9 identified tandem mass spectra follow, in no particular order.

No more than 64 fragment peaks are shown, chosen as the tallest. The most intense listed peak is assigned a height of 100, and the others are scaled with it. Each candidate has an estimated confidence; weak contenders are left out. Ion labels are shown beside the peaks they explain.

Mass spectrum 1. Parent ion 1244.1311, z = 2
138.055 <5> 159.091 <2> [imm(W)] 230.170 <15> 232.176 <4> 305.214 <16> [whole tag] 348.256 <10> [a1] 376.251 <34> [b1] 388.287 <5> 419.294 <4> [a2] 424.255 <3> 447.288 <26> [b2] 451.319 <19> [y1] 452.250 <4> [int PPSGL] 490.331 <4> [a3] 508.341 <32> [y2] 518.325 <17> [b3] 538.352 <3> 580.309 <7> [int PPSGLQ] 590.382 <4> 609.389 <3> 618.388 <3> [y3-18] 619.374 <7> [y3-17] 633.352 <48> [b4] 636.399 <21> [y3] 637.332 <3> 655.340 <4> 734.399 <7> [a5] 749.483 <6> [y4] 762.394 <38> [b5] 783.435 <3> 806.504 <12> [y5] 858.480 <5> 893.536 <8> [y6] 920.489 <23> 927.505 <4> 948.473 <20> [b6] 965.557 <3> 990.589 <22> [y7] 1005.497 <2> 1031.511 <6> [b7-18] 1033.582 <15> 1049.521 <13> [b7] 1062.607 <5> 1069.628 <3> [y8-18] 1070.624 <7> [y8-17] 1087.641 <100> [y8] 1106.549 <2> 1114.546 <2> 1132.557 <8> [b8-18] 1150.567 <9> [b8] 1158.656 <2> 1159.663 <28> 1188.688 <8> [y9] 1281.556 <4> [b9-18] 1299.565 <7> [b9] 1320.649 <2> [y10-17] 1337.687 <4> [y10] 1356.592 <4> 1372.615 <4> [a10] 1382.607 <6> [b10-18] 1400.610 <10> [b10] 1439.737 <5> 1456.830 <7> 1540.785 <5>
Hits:
#1 [+304.2071]-AAADEWTTC[+45.9877]TPPSGLQGK[+304.2071], probable, 90%

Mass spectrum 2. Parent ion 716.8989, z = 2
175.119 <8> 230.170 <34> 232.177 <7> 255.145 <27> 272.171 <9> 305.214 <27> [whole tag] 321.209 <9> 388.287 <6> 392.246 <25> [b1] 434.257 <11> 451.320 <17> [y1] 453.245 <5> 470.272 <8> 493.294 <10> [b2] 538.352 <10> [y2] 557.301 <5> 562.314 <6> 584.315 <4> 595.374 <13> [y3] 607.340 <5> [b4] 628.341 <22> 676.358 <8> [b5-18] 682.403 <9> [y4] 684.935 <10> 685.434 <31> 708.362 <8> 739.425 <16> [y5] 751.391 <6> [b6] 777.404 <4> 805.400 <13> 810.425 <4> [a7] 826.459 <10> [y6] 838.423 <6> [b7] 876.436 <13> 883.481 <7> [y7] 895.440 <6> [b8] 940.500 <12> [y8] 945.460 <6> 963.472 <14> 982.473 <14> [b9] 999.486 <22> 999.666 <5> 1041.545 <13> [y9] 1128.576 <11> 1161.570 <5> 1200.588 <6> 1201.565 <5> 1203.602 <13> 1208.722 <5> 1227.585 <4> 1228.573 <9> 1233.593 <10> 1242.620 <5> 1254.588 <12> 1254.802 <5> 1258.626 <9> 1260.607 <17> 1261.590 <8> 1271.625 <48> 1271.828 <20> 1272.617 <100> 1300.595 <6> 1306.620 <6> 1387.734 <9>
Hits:
#1 (tmtpro)-STGGSGSGSK(tmtpro), secure, 99%
Share of listed intensity explained: 27%

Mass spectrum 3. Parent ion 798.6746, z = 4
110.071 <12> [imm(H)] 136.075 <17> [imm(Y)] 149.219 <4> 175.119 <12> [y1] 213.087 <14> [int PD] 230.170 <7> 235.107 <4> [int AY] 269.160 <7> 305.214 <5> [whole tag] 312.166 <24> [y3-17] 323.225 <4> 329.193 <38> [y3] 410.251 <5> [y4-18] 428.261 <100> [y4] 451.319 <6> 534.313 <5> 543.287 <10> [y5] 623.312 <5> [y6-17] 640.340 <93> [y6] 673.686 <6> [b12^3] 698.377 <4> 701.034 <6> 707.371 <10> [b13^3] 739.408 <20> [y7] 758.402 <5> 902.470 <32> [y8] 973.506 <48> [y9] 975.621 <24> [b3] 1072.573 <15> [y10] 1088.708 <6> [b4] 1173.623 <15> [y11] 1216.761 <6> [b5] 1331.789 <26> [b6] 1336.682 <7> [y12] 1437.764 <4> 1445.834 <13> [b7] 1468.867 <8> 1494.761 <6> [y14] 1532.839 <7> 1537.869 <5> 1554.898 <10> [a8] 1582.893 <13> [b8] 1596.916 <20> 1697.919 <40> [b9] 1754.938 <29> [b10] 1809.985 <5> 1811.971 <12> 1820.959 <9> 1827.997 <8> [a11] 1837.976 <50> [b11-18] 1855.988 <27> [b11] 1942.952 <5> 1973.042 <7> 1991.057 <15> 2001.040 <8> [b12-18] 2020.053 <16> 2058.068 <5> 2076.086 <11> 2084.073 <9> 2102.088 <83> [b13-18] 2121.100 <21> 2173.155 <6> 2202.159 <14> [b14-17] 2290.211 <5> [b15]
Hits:
#1 (tmtpro)-K(tmtpro)THIQDNHDGTYTVAYVPDVPGR, secure, 99%
Share of listed intensity explained: 80%

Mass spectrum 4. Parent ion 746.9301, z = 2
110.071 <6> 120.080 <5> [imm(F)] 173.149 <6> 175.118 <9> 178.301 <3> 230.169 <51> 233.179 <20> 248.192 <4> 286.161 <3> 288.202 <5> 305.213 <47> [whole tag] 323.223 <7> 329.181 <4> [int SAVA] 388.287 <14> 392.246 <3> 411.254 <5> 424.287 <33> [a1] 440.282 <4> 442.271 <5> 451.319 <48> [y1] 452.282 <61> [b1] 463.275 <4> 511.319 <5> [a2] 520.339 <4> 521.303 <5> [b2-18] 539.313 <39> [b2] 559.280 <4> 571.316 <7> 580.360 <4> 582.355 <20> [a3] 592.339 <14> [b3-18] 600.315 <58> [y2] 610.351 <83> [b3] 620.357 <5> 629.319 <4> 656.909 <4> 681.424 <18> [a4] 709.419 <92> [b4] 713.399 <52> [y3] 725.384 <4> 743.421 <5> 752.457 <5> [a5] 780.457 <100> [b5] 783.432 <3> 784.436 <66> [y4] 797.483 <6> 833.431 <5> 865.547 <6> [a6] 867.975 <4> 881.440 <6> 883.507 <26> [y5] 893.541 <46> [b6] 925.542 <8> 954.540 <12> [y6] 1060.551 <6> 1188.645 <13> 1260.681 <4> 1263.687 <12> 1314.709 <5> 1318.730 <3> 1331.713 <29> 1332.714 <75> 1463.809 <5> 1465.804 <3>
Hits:
#1 [+304.2071]-FSAVALC[+45.9877]K[+304.2071], probable, 90%

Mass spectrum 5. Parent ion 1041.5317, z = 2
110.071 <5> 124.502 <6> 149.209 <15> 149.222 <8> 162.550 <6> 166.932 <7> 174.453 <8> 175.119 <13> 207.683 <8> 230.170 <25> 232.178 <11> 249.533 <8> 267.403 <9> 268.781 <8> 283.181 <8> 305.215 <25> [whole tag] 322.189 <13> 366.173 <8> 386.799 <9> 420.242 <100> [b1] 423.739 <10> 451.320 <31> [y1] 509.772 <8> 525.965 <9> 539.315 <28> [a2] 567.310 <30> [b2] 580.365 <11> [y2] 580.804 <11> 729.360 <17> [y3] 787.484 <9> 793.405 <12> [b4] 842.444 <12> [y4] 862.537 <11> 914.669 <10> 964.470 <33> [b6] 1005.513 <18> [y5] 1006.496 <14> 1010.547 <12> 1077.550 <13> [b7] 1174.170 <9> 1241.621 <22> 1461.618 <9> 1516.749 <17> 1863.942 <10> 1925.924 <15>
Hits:
#1 [+304.2071]-DFPEGNIYLC[+45.9877]EK[+304.2071], probable, 90%

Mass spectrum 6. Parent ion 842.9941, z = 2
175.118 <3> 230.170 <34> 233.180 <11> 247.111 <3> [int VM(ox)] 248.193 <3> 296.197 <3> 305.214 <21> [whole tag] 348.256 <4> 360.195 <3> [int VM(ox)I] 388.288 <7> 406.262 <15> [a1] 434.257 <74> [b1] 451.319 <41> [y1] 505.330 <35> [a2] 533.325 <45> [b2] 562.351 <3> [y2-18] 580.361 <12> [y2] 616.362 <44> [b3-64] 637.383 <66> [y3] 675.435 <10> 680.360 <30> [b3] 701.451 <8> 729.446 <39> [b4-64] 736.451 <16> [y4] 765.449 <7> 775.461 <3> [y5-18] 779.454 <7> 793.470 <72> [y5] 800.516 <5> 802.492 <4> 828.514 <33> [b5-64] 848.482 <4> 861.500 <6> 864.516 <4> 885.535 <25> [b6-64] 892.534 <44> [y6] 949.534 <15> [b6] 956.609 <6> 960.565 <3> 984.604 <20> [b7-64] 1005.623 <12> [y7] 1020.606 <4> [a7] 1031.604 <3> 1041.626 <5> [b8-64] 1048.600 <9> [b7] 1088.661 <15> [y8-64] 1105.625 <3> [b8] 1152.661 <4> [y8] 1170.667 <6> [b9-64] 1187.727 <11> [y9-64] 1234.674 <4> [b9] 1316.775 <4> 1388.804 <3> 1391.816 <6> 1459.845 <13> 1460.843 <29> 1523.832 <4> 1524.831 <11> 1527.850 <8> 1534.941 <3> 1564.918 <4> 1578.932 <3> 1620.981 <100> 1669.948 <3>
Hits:
#1 (tmtpro)-EVM(ox)IVGVGEK(tmtpro), secure, 99%
Share of listed intensity explained: 70%

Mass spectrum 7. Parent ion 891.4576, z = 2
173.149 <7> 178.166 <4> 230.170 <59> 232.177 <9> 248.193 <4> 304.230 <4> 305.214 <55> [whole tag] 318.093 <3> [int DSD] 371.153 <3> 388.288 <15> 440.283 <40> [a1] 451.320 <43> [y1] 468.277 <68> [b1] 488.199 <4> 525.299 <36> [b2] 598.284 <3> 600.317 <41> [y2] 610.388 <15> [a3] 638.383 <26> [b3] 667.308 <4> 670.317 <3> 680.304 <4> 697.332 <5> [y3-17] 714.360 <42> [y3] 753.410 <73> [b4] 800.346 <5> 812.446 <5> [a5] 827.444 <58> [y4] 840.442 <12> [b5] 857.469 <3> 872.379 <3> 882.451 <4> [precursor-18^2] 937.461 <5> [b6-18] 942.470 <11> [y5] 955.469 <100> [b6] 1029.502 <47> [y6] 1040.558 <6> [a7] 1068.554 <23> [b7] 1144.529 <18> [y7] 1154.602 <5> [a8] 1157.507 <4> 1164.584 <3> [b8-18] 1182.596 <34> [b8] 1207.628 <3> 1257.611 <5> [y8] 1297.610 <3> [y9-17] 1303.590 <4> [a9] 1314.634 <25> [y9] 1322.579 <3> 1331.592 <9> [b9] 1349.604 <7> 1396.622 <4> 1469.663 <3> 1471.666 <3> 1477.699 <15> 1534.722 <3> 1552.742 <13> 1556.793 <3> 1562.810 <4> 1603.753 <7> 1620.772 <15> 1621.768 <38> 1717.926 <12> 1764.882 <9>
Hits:
#1 [+304.2071]-YGLDSDLNC[+45.9877]K[+304.2071], probable, 90%

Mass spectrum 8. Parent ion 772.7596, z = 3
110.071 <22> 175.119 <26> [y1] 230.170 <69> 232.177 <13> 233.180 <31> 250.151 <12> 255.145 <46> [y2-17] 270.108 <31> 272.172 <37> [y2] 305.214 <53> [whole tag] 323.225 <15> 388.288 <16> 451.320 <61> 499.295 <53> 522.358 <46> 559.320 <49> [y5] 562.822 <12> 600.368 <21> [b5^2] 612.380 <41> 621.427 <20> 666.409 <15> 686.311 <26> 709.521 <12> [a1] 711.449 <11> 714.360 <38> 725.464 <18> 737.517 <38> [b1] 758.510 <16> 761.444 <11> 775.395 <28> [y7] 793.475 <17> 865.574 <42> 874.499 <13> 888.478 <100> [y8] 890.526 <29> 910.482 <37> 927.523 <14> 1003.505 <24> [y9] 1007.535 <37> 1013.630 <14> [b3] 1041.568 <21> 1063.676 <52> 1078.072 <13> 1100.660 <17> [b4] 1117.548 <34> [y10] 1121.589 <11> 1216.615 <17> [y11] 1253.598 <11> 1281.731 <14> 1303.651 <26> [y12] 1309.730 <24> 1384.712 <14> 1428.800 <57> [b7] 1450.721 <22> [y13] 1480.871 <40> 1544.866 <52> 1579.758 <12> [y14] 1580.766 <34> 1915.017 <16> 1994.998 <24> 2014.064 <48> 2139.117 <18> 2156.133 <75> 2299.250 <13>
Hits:
#1 (tmtpro)-K(tmtpro)EFSVNDLSESSIPR, secure, 99%
Share of listed intensity explained: 34%

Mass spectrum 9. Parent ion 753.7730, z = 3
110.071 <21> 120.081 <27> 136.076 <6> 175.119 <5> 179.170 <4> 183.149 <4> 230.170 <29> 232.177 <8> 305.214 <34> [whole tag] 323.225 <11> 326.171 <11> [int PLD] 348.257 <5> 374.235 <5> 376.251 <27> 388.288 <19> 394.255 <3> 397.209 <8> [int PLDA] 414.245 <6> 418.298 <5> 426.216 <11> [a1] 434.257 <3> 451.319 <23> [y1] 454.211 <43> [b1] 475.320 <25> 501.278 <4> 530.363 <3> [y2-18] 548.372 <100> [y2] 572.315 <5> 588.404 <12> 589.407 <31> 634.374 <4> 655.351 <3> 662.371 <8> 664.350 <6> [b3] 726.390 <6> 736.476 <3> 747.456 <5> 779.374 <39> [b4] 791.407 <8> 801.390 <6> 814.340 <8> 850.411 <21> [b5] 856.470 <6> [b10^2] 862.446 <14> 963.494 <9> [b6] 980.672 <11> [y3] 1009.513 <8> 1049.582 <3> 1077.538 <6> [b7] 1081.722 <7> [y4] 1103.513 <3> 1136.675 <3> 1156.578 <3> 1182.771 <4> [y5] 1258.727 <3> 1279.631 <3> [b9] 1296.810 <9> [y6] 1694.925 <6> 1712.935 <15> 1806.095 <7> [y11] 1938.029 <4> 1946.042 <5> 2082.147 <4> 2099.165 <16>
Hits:
#1 [+304.2071]-C[+45.9877]PLDALNTTK[+304.2071]PK[+304.2071], probable, 90%

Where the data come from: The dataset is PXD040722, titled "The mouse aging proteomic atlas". The sample material stems from Mus musculus. The peptides result from digestion with trypsin. Run on Orbitrap Fusion Lumos.